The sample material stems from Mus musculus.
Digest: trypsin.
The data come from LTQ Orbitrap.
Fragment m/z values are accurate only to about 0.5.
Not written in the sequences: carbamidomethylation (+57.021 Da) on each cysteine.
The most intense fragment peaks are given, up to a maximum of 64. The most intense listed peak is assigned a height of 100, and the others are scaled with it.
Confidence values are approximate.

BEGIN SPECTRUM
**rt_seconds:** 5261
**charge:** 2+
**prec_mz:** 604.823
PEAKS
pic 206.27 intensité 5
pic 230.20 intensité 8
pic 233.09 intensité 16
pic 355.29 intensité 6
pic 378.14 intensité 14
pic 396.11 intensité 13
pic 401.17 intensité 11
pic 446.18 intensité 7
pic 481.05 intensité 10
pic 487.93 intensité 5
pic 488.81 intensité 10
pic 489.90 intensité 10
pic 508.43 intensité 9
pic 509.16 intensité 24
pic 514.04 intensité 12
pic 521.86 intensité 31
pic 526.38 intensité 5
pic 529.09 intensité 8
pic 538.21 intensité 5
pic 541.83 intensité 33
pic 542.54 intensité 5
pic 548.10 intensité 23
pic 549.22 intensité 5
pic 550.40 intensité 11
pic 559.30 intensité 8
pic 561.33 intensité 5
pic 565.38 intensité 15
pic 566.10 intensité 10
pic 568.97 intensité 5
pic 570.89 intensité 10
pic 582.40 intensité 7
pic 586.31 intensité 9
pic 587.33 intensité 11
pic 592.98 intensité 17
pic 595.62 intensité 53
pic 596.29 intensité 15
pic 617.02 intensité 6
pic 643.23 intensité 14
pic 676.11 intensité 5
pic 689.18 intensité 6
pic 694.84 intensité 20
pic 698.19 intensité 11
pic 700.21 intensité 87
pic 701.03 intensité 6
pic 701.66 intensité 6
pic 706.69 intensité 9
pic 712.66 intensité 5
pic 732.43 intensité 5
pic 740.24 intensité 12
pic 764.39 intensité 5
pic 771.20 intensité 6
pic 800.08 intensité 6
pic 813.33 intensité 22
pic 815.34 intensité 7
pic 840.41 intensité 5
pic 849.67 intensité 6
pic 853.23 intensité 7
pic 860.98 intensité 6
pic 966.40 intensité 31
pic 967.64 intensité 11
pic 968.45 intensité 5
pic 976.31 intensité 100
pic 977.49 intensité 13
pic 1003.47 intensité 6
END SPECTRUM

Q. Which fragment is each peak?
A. y3 = 401.17, y4 = 514.04, y5 = 643.23, y6 = 700.21, y7 = 813.33, y8 = 976.31, y8++ = 488.81, b2 = 233.09, b3 = 396.11, b4 = 509.16, b5 = 566.10, b3-H2O = 378.14, b5-H2O = 548.10, a4 = 481.05, a5 = 538.21, p-H2O++ = 595.62, b5-H2O M+1 = 549.22, y6 M+1 = 701.03, y8 M+1 = 977.49

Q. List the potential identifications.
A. MTYIGEIFTK[Label:13C(6)]
ID confidence: 99%

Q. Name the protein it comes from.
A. Serpin B6 (Serpinb6, Q60854), residues 210 to 219; number of other genes with the same peptide: 1.

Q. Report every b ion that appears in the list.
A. b2, b3, b4 and b5.